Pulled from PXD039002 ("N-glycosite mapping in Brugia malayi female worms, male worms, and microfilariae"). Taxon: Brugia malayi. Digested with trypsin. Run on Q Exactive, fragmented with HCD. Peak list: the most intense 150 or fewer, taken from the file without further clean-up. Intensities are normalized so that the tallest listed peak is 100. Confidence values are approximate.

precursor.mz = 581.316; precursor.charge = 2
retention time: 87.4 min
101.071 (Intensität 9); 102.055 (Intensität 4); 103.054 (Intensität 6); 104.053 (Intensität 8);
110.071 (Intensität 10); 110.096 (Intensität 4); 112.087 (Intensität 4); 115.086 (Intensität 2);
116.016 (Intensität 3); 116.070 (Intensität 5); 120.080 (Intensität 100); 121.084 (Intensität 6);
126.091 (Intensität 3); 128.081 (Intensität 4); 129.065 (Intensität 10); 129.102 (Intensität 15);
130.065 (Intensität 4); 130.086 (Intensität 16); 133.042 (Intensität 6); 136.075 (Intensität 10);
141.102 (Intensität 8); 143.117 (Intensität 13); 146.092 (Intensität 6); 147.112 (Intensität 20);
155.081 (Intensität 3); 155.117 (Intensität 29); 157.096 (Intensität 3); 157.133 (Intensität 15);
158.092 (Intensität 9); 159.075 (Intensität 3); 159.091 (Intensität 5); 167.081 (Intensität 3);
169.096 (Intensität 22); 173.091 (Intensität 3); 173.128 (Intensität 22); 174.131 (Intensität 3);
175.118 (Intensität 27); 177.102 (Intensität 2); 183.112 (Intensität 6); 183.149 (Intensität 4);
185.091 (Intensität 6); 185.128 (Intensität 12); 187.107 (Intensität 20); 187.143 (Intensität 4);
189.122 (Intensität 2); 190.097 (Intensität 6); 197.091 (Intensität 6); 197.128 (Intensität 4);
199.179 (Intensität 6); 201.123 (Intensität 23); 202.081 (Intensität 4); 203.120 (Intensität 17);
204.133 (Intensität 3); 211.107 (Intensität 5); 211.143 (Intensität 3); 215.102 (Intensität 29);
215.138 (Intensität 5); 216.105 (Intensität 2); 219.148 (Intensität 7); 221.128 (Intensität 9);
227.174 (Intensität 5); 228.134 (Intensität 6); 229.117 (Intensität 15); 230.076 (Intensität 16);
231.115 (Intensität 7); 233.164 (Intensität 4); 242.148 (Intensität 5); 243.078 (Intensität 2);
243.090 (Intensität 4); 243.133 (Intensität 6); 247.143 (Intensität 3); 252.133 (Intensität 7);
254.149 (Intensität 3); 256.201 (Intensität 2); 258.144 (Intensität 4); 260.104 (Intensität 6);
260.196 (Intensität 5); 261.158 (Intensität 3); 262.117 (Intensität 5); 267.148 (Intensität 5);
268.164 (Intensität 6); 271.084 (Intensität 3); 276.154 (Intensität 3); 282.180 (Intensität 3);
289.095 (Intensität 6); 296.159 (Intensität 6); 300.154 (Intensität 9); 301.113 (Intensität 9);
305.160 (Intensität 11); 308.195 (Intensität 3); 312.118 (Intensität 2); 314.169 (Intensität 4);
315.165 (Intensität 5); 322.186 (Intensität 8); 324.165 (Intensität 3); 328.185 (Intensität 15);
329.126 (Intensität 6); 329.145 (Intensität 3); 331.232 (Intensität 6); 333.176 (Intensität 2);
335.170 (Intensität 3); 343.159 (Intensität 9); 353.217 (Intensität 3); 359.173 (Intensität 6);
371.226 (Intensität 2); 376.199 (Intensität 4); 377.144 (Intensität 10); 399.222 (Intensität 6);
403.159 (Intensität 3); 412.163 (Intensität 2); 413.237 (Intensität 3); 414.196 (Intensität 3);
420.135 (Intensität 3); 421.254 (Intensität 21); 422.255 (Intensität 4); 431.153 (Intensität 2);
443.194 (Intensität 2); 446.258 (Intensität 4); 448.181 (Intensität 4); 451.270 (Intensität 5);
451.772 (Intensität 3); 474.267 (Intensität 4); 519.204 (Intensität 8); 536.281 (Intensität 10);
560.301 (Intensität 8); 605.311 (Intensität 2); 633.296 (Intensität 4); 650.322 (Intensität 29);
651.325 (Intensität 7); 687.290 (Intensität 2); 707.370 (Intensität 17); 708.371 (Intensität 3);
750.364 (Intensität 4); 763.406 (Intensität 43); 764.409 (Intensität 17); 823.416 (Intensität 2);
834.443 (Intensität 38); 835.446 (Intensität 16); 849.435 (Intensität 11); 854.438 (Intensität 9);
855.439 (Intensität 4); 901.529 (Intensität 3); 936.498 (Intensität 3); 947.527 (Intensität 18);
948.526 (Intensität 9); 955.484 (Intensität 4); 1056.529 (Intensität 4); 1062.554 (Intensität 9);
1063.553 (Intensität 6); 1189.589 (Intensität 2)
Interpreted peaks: 112.087 immonium R-NH3, 120.080 immonium F, 121.084 immonium F M+1, 158.092 y1-NH3, 175.118 y1, 187.107 a2, 197.091 b2-H2O, 215.102 b2, 216.105 b2 M+1, 300.154 int. DLA, 305.160 y2-NH3, 322.186 y2, 328.185 b3, 329.145 int. NDV, 343.159 int. LND, 371.226 a4, 399.222 b4, 413.237 int. DLAL, 414.196 int. ALND, 421.254 y3, 422.255 y3 M+1, 474.267 y8++, 536.281 y4, 633.296 y5-NH3, 650.322 y5, 651.325 y5 M+1, 763.406 y6, 764.409 y6 M+1, 823.416 b8-NH3, 834.443 y7, 835.446 y7 M+1, 947.527 y8, 948.526 y8 M+1, 1062.554 y9, 1063.553 y9 M+1
Suggested sequence: VDLALNDVFR, near certain, 99%
Modified residues: none
Molecular formula: C52H84N14O16
Calculated monoisotopic mass: 1160.6190 Da
Intensity explained: 41%
Cleavages seen: 9 of 9
Protein match: Nuclear pore protein (bma-npp-13, A0A0K0JN01)
Species: Brugia malayi
Neutral mass: 1160.617 Da
Residues whose order the peaks leave open: none